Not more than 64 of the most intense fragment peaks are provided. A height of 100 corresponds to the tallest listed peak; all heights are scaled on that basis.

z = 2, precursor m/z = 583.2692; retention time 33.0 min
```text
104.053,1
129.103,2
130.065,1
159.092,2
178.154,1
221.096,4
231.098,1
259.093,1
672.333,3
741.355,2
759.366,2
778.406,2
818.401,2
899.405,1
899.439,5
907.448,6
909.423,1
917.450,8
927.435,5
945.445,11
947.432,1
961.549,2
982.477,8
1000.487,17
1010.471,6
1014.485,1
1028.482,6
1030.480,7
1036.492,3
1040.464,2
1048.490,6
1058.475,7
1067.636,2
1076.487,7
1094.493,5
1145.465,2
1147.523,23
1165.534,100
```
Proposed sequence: EEERKSWMA
Posterior probability: 99%
Modified residues: none; Formula: C49H76N14O17S; Precursor mass error: +0.4 ppm; Intensity explained: 64%; Bond coverage: 7 of 8; Source protein: SH3 domain-binding protein 2 (SH3BP2, P78314); Protein's organism: Homo sapiens; Measured neutral mass: 1164.524 Da
Fragment annotation:
  104.053 immonium M
  159.092 immonium W
  221.096 y2
  231.098 a2
  259.093 b2
  672.333 b5
  741.355 b6-H2O
  759.366 b6
  778.406 y6
  907.448 y7
  917.450 a7
  927.435 b7-H2O
  945.445 b7
  1036.492 y8
  1048.490 a8
  1058.475 b8-H2O
  1076.487 b8
  1165.534 precursor

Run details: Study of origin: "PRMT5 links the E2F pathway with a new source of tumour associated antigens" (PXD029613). Sample origin: Homo sapiens. Conditions of this sample: strain: HCT116; material: colon cancer cells. Digestion: none; peptides measured without protease treatment. MS instrument: Orbitrap Fusion Lumos.